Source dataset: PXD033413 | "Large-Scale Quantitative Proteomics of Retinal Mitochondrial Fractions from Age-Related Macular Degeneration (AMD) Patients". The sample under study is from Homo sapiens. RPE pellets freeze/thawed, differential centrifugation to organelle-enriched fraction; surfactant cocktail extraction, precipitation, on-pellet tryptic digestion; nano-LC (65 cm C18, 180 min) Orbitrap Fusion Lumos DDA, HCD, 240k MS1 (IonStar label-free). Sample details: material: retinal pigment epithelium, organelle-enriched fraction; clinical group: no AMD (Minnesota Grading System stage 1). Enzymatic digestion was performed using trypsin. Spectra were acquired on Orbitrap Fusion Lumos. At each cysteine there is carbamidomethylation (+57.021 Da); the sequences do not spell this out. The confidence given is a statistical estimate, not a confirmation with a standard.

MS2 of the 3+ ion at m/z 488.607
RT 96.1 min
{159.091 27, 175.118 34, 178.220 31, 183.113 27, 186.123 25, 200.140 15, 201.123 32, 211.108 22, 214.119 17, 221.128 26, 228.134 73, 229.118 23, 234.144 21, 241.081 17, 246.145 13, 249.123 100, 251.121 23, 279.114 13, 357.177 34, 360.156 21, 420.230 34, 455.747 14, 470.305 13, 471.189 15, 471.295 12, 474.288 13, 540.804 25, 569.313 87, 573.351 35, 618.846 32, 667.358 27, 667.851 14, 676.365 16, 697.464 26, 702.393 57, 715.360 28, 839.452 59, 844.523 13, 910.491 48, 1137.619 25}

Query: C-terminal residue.
Residue: arginine (R).

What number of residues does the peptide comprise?
The peptide has 13 residues.

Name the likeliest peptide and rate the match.
LNVGGLAHEVLWR (prob. 99%)

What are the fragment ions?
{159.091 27 [immonium W], 175.118 34 [y1], 178.220 31 [n/a], 183.113 27 [n/a], 186.123 25 [internal-NV-CO], 200.140 15 [a2], 201.123 32 [internal-EV-CO], 211.108 22 [b2-NH3], 214.119 17 [internal-NV], 221.128 26 [n/a], 228.134 73 [b2], 229.118 23 [internal-EV], 234.144 21 [n/a], 241.081 17 [n/a], 246.145 13 [n/a], 249.123 100 [n/a], 251.121 23 [n/a], 279.114 13 [n/a], 357.177 34 [n/a], 360.156 21 [n/a], 420.230 34 [y6++], 455.747 14 [y7++], 470.305 13 [n/a], 471.189 15 [n/a], 471.295 12 [n/a], 474.288 13 [y3], 540.804 25 [y9++], 569.313 87 [y10++], 573.351 35 [y4], 618.846 32 [y11++], 667.358 27 [y12-NH3++], 667.851 14 [n/a], 676.365 16 [n/a], 697.464 26 [n/a], 702.393 57 [y5], 715.360 28 [n/a], 839.452 59 [y6], 844.523 13 [n/a], 910.491 48 [y7], 1137.619 25 [y10]}

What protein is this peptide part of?
Potassium voltage-gated channel subfamily B member 1 (KCNB1, Q14721), residues 35 to 47.

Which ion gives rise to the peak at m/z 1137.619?
m/z 1137.619 is identified as y10, representing the last 10 residues (GGLAHEVLWR), charge 1+.